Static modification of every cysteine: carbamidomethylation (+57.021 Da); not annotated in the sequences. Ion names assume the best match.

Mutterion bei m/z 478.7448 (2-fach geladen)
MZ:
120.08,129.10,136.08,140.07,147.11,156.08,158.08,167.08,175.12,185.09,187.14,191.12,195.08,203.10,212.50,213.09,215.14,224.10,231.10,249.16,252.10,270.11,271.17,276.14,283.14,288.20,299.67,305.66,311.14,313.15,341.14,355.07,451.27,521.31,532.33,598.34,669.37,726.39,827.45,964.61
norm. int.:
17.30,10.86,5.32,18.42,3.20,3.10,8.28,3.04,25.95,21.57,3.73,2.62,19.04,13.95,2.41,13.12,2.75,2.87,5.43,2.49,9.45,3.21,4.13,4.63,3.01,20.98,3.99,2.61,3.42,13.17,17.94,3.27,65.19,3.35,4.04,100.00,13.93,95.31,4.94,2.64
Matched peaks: y1 +R at 175.12 | y2 +I at 288.20 | y3 +Y at 451.27 | y4 +F at 598.34 | y4++ at 299.67 | y5 +A at 669.37 | y6 +G at 726.39 | y7 +T at 827.45 | b2 +ET at 231.10 | y2-NH3 at 271.17 | b2-H2O at 213.09 | b3-H2O at 270.11 | b4-H2O at 341.14 | a2 at 203.10 | int GAF at 276.14 | int FY-CO at 283.14 | int FY at 311.14 | immonium F at 120.08 | immonium Y at 136.08
ID: ETGAFYIR, probability 99%
Elemental formula: C44H65N11O13
Monoisotopic mass: 955.4763 Da
Precursor mass error: -1.3 ppm
Matched intensity: 75%
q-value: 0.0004
Precursor neutral mass: 955.475 Da
Order taken from the database: none

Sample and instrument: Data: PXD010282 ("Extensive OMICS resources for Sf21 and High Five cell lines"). The study's record names Spodoptera frugiperda and Trichoplusia ni. Experimental condition: strain: High Five; material: cells; extract: tryptic peptides, high pH reversed-phase prefractionated; method: MaxQuant Andromeda peak list, HCD FTMS. The protein sample was treated with trypsin for digestion. Peaks come from MaxQuant's processed lists, in which most multiply charged fragments are given as 1+.